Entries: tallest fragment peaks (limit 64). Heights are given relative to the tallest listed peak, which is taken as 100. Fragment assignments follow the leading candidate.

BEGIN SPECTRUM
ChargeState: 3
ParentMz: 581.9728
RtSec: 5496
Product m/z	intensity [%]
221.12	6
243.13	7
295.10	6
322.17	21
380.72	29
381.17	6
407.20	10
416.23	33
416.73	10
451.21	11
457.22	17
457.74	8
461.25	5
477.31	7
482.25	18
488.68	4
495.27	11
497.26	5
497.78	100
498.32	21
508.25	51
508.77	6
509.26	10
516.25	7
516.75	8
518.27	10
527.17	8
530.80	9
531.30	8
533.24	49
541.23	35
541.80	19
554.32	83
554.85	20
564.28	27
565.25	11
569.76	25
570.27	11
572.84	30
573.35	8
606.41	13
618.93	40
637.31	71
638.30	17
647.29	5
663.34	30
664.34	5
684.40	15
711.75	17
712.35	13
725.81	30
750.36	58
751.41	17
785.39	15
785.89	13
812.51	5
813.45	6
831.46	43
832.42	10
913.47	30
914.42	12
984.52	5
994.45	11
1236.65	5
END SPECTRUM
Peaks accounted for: 322.17: y2, 508.25: y3, 637.31: y4, 750.36: y5, 913.47: y6, 457.22: y6^2+, 984.52: y7, 541.23: y8^2+, 569.76: y9^2+, 477.31: b2, 606.41: b3, 663.34: b4, 380.72: b5^2+, 831.46: b6, 416.23: b6^2+, 994.45: b7, 497.78: b7^2+, 554.32: b8^2+, 1236.65: b9, 618.93: b9^2+, 711.75: b10^2+, 785.39: b11^2+, 813.45: b6-H2O, 407.20: b6-H2O^2+, 488.68: b7-H2O^2+, 638.30: y4 M+1, 664.34: b4 M+1, 751.41: y5 M+1, 832.42: b6 M+1, 914.42: y6 M+1
First choice: [TMTpro]-TAEGPAYLEWFR [99%]
Chemical formula: C76[13C]7H119N17[15N]2O22
Share of listed intensity explained: 65%
Backbone bonds with an ion: 10 of 11
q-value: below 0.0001
Precursor neutral mass: 1742.897 Da
Order not shown by the fragments: T1-A2

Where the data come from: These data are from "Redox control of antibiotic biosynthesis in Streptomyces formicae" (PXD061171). The sample was sourced from Streptomyces formicae. Sample details: material: whole-cell biomass; medium: SFM agar; time: 5 days growth. Peptides were generated by digestion with trypsin. Instrument: Orbitrap Eclipse, CID. Fragment masses are of low resolution, good to about 0.5 m/z.